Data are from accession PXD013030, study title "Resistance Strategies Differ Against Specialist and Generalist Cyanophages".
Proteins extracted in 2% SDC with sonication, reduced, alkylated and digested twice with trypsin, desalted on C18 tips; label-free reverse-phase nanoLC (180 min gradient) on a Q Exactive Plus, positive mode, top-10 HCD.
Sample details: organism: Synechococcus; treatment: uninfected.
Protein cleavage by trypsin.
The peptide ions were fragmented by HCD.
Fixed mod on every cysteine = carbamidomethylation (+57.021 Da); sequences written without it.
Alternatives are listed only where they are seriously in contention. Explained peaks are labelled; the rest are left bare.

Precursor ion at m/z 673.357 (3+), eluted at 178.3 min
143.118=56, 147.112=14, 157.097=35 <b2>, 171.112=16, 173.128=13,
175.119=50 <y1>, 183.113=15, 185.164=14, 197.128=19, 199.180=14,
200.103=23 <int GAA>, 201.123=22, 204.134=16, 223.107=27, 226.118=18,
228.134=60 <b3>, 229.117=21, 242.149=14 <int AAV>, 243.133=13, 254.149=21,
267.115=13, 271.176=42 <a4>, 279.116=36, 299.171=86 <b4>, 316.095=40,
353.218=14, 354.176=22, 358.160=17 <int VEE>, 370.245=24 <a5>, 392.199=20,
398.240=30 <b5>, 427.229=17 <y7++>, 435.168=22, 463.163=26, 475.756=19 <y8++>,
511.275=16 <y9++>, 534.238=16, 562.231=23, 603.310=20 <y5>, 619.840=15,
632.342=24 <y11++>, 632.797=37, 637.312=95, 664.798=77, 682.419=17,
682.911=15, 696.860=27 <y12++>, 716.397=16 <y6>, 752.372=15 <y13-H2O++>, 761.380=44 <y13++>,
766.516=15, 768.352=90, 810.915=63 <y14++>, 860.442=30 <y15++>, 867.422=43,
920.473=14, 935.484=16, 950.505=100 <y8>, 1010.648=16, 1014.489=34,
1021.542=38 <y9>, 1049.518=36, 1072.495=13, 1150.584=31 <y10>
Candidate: VGAAVVEELEAPHLLEADR, firm, 99%
PTMs: none
Monoisotopic mass: 2017.0480 Da
Intensity explained: 44%
Order not fixed by the main ion series: V1-G2, L15-D18